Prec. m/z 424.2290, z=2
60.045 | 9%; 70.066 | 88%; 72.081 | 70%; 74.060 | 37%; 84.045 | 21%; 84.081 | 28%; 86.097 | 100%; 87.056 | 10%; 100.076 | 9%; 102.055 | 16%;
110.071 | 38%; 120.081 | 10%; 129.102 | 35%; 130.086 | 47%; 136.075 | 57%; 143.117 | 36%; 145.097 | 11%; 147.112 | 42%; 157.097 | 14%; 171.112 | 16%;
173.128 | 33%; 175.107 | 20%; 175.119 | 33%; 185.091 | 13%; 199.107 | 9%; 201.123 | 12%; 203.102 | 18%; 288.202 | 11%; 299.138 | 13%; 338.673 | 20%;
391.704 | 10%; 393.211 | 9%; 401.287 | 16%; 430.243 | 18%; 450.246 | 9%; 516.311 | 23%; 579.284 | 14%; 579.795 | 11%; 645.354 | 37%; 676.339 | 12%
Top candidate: TTEDIIR (prob. 99%)
Molecular formula: C35H62N10O14; Mass error: -1.5 ppm; Bond coverage: 5 of 6; Residues whose order the peaks leave open: none
Ions assigned:
a(1): 74.060
imm E-H2O: 84.045
imm L/I: 86.097
imm E: 102.055
a(2): 175.107
y(1): 175.119
b(2)-H2O: 185.091
b(2): 203.102
y(2): 288.202
y(3): 401.287
y(4): 516.311
y(5): 645.354

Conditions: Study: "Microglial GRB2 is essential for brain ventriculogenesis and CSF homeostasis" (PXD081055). Source organism: Mus musculus. Conditions of this sample: material: whole brain; genotype: wild type (Grb2 fl/fl control). Proteolysis was carried out with trypsin. Acquired on Q Exactive Plus with HCD.